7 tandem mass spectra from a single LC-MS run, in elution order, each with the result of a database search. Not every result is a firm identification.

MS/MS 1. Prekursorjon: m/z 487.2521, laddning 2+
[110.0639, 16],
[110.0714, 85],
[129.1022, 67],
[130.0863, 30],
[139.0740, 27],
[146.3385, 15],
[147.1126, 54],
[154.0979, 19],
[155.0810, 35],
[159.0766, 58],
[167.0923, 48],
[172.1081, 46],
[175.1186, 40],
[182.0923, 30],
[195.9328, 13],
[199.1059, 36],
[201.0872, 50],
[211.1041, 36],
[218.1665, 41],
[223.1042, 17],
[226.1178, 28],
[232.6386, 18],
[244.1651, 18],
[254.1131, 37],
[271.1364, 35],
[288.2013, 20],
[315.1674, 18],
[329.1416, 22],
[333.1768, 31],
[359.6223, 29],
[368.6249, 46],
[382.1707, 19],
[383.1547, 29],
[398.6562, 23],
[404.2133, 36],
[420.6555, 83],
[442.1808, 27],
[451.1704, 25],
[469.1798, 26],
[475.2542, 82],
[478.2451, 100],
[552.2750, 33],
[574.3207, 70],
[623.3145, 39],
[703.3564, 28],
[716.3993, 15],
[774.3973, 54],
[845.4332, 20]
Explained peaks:
m/z 147.1126: y1
m/z 333.1768: y2
m/z 404.2133: y3
m/z 475.2542: y4
m/z 574.3207: y5
m/z 703.3564: y6
m/z 774.3973: y7
m/z 845.4332: y8
m/z 271.1364: b3
m/z 129.1022: y1-H2O
m/z 130.0863: y1-NH3
m/z 315.1674: y2-H2O
m/z 182.0923: b2-H2O
m/z 254.1131: b3-NH3
m/z 382.1707: b4-H2O
m/z 383.1547: b4-NH3
m/z 552.2750: b6-H2O
m/z 623.3145: b7-H2O
m/z 172.1081: a2
m/z 478.2451: precursor-H2O 2+
m/z 201.0872: int. AE
Assignment: QAAEVAAE(+57.02)K, 90%
Mods: carbamidomethylation on E8
Elemental formula: C40H68N12O16
Matched intensity: 51%
Bond coverage: 8 of 8
Measured neutral mass: 972.490 Da
Order not shown by the fragments: none

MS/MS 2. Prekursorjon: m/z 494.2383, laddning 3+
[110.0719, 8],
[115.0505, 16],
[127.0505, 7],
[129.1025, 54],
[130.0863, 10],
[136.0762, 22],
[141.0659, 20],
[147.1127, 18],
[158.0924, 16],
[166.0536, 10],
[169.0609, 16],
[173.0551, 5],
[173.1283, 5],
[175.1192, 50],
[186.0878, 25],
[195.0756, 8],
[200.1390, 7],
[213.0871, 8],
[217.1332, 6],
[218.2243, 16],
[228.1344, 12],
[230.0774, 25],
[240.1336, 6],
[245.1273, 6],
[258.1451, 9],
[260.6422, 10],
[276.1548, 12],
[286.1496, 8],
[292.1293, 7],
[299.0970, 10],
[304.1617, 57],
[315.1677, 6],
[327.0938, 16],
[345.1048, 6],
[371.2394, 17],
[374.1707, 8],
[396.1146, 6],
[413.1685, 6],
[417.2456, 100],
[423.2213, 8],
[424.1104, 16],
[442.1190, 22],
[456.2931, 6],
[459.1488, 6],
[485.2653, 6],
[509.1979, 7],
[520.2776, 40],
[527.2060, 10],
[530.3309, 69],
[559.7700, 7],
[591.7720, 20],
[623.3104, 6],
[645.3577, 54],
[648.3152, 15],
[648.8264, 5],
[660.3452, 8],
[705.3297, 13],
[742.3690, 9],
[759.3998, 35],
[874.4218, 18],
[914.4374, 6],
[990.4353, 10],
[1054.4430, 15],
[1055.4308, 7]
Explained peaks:
m/z 147.1127: y1
m/z 276.1548: y2
m/z 423.2213: y3
m/z 520.2776: y4
m/z 260.6422: y4 2+
m/z 1054.4430: y8
m/z 591.7720: y9 2+
m/z 648.3152: y10 2+
m/z 705.3297: y11 2+
m/z 186.0878: b2
m/z 129.1025: y1-H2O
m/z 130.0863: y1-NH3
m/z 258.1451: y2-H2O
m/z 559.7700: y9-CH4SO 2+
m/z 169.0609: b2-NH3
m/z 158.0924: a2
m/z 374.1707: int. EPF
Assignment: ANLKEM(+15.99)EEPFEK, 99%
Mods: oxidation on M6
Elemental formula: C64H101N15O23S
Matched intensity: 28%
Bond coverage: 8 of 11
Measured neutral mass: 1479.693 Da
Order not shown by the fragments: E5-E8

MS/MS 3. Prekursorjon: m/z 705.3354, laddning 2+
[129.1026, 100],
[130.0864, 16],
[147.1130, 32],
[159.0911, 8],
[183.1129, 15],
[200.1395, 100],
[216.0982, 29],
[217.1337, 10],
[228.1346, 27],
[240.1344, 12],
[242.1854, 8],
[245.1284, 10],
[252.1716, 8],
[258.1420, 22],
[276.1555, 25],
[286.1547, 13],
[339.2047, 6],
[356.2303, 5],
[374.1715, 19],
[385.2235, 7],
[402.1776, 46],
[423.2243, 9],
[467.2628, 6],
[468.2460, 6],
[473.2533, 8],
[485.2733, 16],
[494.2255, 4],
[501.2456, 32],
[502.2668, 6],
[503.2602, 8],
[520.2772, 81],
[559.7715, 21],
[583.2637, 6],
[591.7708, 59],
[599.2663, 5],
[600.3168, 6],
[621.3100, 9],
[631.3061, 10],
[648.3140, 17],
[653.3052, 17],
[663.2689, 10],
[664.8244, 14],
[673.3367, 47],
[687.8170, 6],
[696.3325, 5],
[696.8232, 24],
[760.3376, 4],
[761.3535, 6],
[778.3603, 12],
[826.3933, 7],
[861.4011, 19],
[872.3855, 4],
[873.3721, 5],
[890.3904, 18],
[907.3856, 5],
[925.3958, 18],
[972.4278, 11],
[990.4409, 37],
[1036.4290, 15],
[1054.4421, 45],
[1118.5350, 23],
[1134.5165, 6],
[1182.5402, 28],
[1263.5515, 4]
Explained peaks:
m/z 147.1130: y1
m/z 276.1555: y2
m/z 423.2243: y3
m/z 520.2772: y4
m/z 778.3603: y6
m/z 925.3958: y7
m/z 1054.4421: y8
m/z 1182.5402: y9
m/z 591.7708: y9 2+
m/z 648.3140: y10 2+
m/z 228.1346: b2
m/z 356.2303: b3
m/z 485.2733: b4
m/z 761.3535: b6
m/z 890.3904: b7
m/z 494.2255: b8 2+
m/z 1134.5165: b9
m/z 1263.5515: b10
m/z 129.1026: y1-H2O
m/z 130.0864: y1-NH3
m/z 258.1420: y2-H2O
m/z 502.2668: y4-H2O
m/z 631.3061: y5-H2O
m/z 861.4011: y7-CH4SO
m/z 907.3856: y7-H2O
m/z 990.4409: y8-CH4SO
m/z 1036.4290: y8-H2O
m/z 1118.5350: y9-CH4SO
m/z 559.7715: y9-CH4SO 2+
m/z 583.2637: y9-NH3 2+
m/z 339.2047: b3-NH3
m/z 467.2628: b4-H2O
m/z 468.2460: b4-NH3
m/z 826.3933: b7-CH4SO
m/z 872.3855: b7-H2O
m/z 873.3721: b7-NH3
m/z 200.1395: a2
m/z 673.3367: precursor-CH4SO 2+
m/z 696.3325: precursor-H2O 2+
m/z 696.8232: precursor-NH3 2+
m/z 217.1337: int. PF-CO
m/z 242.1854: int. LK
m/z 245.1284: int. PF
m/z 374.1715: int. EPF
Assignment: NLKEM(+15.99)EEPFEK, 99%
Mods: oxidation on M5
Elemental formula: C61H96N14O22S
Matched intensity: 78%
Bond coverage: 10 of 10
Measured neutral mass: 1408.656 Da
Order not shown by the fragments: none

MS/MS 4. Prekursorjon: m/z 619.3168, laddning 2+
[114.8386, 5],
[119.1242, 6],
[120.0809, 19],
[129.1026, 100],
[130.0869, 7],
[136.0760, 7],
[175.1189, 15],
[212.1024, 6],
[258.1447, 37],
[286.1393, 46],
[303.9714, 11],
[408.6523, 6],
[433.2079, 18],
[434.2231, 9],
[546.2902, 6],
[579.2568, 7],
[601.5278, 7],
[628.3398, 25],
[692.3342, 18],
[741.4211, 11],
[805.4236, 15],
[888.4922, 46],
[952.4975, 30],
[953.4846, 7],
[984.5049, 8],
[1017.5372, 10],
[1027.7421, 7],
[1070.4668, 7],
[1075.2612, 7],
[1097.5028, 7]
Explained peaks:
m/z 175.1189: y1
m/z 579.2568: y4
m/z 692.3342: y5
m/z 805.4236: y6
m/z 952.4975: y7
m/z 286.1393: b2
m/z 433.2079: b3
m/z 546.2902: b4
m/z 628.3398: y5-CH4SO
m/z 741.4211: y6-CH4SO
m/z 888.4922: y7-CH4SO
m/z 1017.5372: y8-CH4SO
m/z 129.1026: a1
m/z 258.1447: a2
m/z 120.0809: imm(F)
Assignment: (+57.02)-VEFILEQM(+15.99)R, 50% / VE(+57.02)FILEQM(+15.99)R, 25%
Too few site-determining ions to place the modification firmly.
Measured neutral mass: 1236.619 Da

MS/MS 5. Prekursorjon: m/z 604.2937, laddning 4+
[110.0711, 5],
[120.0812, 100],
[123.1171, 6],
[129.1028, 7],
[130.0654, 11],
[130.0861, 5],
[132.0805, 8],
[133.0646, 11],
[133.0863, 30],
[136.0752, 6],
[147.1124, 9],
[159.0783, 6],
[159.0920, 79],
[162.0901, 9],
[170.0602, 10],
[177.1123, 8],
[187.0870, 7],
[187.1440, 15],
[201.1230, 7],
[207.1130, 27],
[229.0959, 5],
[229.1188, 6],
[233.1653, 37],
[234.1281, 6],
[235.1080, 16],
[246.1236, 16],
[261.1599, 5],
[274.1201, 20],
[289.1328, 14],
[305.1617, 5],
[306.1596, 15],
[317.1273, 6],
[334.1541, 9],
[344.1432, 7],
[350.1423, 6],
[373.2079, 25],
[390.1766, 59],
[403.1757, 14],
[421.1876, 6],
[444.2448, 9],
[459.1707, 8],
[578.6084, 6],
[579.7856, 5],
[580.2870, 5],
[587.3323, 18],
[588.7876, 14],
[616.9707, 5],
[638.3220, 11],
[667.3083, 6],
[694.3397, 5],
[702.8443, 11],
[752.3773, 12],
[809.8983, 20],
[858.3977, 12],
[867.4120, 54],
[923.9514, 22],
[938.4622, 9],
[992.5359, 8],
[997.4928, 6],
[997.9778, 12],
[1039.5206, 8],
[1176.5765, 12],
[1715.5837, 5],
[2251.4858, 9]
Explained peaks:
m/z 147.1124: y1
m/z 373.2079: y3
m/z 444.2448: y4
m/z 638.3220: y5
m/z 938.4622: y8
m/z 1039.5206: y9
m/z 1176.5765: y10
m/z 588.7876: y10 2+
m/z 702.8443: y12 2+
m/z 752.3773: y13 2+
m/z 809.8983: y14 2+
m/z 867.4120: y15 2+
m/z 578.6084: y15 3+
m/z 923.9514: y16 2+
m/z 997.4928: y17 2+
m/z 235.1080: b2
m/z 421.1876: b3
m/z 129.1028: y1-H2O
m/z 130.0861: y1-NH3
m/z 579.7856: y10-H2O 2+
m/z 580.2870: y10-NH3 2+
m/z 694.3397: y12-NH3 2+
m/z 858.3977: y15-H2O 2+
m/z 403.1757: b3-H2O
m/z 207.1130: a2
m/z 201.1230: int. ID-CO
m/z 229.1188: int. ID
m/z 233.1653: int. FI-CO
m/z 246.1236: int. SW-CO
m/z 261.1599: int. FI
m/z 274.1201: int. SW
m/z 306.1596: int. WF-CO
m/z 334.1541: int. WF
m/z 344.1432: int. IDD
m/z 459.1707: int. DDVE
m/z 110.0711: imm(H)
m/z 120.0812: imm(F)
m/z 159.0920: imm(W)
Assignment: FSWFIDDVEVHTAQTH(+57.02)APEK, 70%
Measured neutral mass: 2413.146 Da

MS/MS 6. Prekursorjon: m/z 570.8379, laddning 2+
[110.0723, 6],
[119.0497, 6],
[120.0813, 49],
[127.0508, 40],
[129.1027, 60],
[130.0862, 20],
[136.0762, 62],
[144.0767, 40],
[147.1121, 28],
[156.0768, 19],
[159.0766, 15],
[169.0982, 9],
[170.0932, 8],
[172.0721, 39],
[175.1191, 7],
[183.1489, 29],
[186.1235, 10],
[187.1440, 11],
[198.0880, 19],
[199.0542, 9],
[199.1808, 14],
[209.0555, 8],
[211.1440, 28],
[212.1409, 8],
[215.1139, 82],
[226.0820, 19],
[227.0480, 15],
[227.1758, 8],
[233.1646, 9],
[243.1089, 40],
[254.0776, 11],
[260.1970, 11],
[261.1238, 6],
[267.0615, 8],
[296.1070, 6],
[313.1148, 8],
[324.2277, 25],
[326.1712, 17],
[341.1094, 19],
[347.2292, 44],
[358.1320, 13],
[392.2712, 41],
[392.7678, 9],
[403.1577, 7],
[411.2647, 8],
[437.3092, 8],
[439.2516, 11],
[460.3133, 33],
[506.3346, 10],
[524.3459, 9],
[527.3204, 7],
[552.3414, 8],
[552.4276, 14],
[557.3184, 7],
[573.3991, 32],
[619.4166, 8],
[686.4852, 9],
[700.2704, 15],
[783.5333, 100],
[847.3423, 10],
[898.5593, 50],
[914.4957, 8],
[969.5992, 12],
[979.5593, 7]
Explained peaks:
m/z 147.1121: y1
m/z 260.1970: y2
m/z 347.2292: y3
m/z 460.3133: y4
m/z 573.3991: y5
m/z 686.4852: y6
m/z 783.5333: y7
m/z 392.2712: y7 2+
m/z 898.5593: y8
m/z 969.5992: y9
m/z 172.0721: b1
m/z 243.1089: b2
m/z 358.1320: b3
m/z 129.1027: y1-H2O
m/z 130.0862: y1-NH3
m/z 226.0820: b2-NH3
m/z 341.1094: b3-NH3
m/z 144.0767: a1
m/z 215.1139: a2
m/z 183.1489: int. PI-CO
m/z 199.1808: int. IL-CO
m/z 211.1440: int. PI
m/z 227.1758: int. IL
m/z 324.2277: int. PIL
m/z 326.1712: int. DPI
m/z 437.3092: int. PILI
m/z 524.3459: int. PILIS
Assignment: (+57.02)-NADPILISLK, 80%
Measured neutral mass: 1139.661 Da

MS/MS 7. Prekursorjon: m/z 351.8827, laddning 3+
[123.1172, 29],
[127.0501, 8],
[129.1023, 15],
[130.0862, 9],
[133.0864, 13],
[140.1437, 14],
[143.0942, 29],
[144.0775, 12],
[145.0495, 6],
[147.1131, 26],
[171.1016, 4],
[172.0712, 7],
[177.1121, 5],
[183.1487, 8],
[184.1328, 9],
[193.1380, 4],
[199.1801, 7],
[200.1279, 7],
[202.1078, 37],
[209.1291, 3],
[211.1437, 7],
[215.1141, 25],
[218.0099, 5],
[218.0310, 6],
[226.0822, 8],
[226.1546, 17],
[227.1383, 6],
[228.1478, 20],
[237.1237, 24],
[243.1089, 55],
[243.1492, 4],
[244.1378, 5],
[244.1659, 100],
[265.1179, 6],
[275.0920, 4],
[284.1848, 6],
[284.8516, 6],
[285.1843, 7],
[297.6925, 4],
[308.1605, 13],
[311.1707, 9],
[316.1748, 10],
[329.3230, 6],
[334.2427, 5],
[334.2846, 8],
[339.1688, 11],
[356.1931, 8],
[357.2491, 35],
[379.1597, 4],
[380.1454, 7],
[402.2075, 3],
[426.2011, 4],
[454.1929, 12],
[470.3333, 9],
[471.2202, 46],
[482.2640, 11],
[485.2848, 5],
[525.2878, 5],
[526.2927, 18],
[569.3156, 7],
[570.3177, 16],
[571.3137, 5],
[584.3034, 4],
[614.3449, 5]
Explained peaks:
m/z 147.1131: y1
m/z 244.1659: y2
m/z 357.2491: y3
m/z 470.3333: y4
m/z 172.0712: b1
m/z 243.1089: b2
m/z 356.1931: b3
m/z 471.2202: b4
m/z 584.3034: b5
m/z 129.1023: y1-H2O
m/z 130.0862: y1-NH3
m/z 226.1546: y2-H2O
m/z 227.1383: y2-NH3
m/z 226.0822: b2-NH3
m/z 339.1688: b3-NH3
m/z 454.1929: b4-NH3
m/z 144.0775: a1
m/z 215.1141: a2
m/z 183.1487: int. LP-CO
m/z 211.1437: int. LP
Assignment: (+57.02)-NALDLLLPK, 85%
Mods: carbamidomethylation on the N-terminus
Elemental formula: C48H84N12O14
Matched intensity: 50%
Bond coverage: 8 of 8
Measured neutral mass: 1052.626 Da
Order not shown by the fragments: none

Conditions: The specimen is from Homo sapiens. The proteins underwent trypsin digestion. The instrument in this experiment was Q Exactive; ions were fragmented by HCD.